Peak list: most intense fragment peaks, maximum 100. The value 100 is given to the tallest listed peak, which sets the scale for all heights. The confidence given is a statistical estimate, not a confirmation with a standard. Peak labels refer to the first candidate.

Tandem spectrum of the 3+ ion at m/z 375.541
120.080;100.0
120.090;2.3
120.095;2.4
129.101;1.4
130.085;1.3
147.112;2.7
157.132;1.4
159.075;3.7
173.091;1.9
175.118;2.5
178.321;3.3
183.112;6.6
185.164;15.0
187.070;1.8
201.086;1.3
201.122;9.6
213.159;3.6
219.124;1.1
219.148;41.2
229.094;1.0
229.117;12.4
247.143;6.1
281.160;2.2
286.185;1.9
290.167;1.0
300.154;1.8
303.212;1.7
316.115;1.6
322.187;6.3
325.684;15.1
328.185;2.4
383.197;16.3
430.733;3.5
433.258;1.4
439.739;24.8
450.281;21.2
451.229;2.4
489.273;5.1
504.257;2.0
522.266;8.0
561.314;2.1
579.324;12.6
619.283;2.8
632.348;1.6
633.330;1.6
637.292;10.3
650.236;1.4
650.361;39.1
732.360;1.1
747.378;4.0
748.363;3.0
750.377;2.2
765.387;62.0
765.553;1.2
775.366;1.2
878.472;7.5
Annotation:
147.11: y1+
303.21: y2+
450.28: y3+
579.32: y4+
290.17: y4++
650.36: y5+
325.68: y5++
765.39: y6+
383.20: y6++
878.47: y7+
439.74: y7++
489.27: y8++
247.14: b2+
129.10: y1-H2O+
130.09: y1-NH3+
286.19: y2-NH3+
433.26: y3-NH3+
561.31: y4-H2O+
281.16: y4-H2O++
632.35: y5-H2O+
633.33: y5-NH3+
747.38: y6-H2O+
748.36: y6-NH3+
430.73: y7-H2O++
219.15: a2+
159.08: internal DA-CO
173.09: internal AE-CO
185.16: internal VL-CO
187.07: internal DA
201.09: internal AE
201.12: internal LD-CO
213.16: internal VL
229.12: internal LD
300.15: internal LDA
316.12: internal DAE
328.19: internal VLD
504.26: internal AEFR
120.08: Imm-F
Suggested sequence: FVLDAEFRK
P(correct): 0.99
Modified residues: none | Chemical formula: C53H81N13O14 | Monoisotopic mass: 1123.6026 Da | Explained intensity: 88% | Backbone bonds with an ion: 8 of 8 | Precursor neutral mass: 1123.601 Da | Order not shown by the fragments: none

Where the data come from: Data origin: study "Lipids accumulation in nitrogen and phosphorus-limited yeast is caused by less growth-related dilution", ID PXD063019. Species in the dataset: Yarrowia lipolytica and Rhodotorula toruloides. Experimental condition: strain: IFO0880; material: cells; method: label-free data-dependent acquisition, Orbitrap Fusion Lumos. The protein sample was treated with trypsin for digestion. The fragmentation method was HCD.